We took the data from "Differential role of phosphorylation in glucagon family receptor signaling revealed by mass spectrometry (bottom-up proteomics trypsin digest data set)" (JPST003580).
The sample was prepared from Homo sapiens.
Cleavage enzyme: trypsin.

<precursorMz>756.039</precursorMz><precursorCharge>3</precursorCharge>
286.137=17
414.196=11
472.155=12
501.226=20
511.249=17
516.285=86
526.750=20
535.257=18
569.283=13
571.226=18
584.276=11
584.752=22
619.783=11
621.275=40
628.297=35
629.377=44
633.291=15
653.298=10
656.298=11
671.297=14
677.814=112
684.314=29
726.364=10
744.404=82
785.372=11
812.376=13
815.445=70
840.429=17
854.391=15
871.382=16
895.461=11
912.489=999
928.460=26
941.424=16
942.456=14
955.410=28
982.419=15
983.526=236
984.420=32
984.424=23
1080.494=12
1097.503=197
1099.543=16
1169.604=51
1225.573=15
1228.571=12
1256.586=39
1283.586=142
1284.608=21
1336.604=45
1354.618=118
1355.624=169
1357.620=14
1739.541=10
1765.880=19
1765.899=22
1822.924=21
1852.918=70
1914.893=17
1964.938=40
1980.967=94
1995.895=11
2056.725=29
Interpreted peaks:
516.285,y4
629.377,y5 +I
744.404,y6 +D
815.445,y7 +A
912.489,y8 +P
983.526,y9 +A
1169.604,y10 +W
1765.880,y15
1852.918,y16 +S
1980.967,y17 +Q
286.137,b3 +DGL
414.196,b4 +Q
501.226,b5 +S
984.420,b9
1097.503,b10 +L
1283.586,b11 +W
1354.618,b12 +A
677.814,b12²⁺
895.461,y8-NH3
633.291,b11-H2O²⁺
1336.604,b12-H2O
511.249,PADIN internal
1355.624,b12 isotope
Top candidate: DGLQSSC[Carbamidomethyl]HVLWAPADINLNR 99%
Modifications: carbamidomethylation on C7 | Chemical formula: C97H152N30O31S | Monoisotopic mass: 2265.0960 Da | Explained intensity: 78% | Backbone bonds with an ion: 11 of 19 | From protein: Bifunctional 3'-5' exonuclease/ATP-dependent helicase WRN (WRN, Q14191) | Protein's organism: Homo sapiens | Residues whose order the peaks leave open: D1-L3, S6-V9, N17-R20